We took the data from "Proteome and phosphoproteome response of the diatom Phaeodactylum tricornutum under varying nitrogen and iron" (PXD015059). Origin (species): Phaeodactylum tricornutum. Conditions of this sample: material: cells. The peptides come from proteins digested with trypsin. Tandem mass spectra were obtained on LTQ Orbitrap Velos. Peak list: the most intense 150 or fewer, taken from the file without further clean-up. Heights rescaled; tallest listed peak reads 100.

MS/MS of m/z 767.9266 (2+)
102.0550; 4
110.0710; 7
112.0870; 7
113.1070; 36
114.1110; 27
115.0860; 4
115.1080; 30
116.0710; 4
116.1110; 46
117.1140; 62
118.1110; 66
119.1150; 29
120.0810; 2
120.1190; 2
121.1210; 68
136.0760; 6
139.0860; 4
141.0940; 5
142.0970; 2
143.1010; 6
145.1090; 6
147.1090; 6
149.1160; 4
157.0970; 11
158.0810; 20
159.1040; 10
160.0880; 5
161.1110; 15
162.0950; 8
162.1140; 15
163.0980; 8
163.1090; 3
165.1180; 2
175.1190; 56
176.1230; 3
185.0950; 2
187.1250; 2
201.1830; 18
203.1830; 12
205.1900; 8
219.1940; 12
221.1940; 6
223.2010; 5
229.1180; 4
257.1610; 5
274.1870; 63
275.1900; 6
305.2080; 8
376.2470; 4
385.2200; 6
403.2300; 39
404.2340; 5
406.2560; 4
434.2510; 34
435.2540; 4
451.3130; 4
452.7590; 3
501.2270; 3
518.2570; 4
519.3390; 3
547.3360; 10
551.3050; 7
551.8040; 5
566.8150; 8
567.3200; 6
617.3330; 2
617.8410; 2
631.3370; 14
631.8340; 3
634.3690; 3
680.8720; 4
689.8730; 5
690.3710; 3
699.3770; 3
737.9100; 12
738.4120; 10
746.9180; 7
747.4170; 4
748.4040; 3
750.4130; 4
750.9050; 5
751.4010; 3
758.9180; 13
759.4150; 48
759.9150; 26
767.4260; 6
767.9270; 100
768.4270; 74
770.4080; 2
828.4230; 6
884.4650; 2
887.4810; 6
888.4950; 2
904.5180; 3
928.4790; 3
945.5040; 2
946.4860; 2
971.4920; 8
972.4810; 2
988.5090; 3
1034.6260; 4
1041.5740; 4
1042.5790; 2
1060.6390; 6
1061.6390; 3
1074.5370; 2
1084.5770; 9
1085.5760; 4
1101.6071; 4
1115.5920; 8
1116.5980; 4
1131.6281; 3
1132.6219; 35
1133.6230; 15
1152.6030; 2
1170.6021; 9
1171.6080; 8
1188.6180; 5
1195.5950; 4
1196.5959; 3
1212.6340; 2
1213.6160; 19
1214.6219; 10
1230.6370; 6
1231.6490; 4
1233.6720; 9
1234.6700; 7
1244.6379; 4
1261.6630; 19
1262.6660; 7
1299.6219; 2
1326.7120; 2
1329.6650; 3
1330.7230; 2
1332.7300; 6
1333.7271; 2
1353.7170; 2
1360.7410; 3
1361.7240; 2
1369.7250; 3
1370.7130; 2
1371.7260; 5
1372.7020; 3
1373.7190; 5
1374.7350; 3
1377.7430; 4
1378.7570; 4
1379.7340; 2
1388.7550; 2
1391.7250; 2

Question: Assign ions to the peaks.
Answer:
102.0550: immonium E
112.0870: immonium R-NH3
113.1070: reporter ion
114.1110: reporter ion
115.1080: reporter ion
116.1110: reporter ion
117.1140: reporter ion
118.1110: reporter ion
119.1150: reporter ion
120.1190: reporter ion
121.1210: reporter ion
175.1190: y1
176.1230: y1 isotope
229.1180: int LD
257.1610: y2-NH3
274.1870: y2
275.1900: y2 isotope
385.2200: y3-H2O
403.2300: y3
404.2340: y3 isotope
406.2560: a1
434.2510: b1
435.2540: b1 isotope
452.7590: b5^2
501.2270: y4-NH3
518.2570: y4
519.3390: a2
547.3360: b2
551.3050: y9^2
551.8040: y9^2 isotope
566.8150: b7^2
567.3200: b7^2 isotope
631.3370: y5
634.3690: b3
680.8720: b9^2
748.4040: b4
758.9180: prec-H2O^2
759.4150: prec-NH3^2
759.9150: prec-NH3^2 isotope
767.9270: prec^2
768.4270: prec^2 isotope
770.4080: y6-NH3
884.4650: y7-NH3
887.4810: b5-NH3
904.5180: b5
971.4920: y8-NH3
988.5090: y8
1084.5770: y9-NH3
1085.5760: y9-NH3 isotope
1101.6071: y9
1115.5920: b7-NH3
1116.5980: b7-NH3 isotope
1132.6219: b7
1133.6230: b7 isotope
1233.6720: a8
1234.6700: a8 isotope
1244.6379: b8-NH3
1261.6630: b8
1262.6660: b8 isotope
1332.7300: a9
1333.7271: a9 isotope
1360.7410: b9

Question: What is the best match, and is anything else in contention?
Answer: (itraq8)-ELSNRLDEVR [99%]

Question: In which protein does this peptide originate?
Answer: Uncharacterized protein (PTTT1_LOCUS26294, A0A8J9X7H2), residues 49 to 58.

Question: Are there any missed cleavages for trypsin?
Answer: 1 missed: after R5.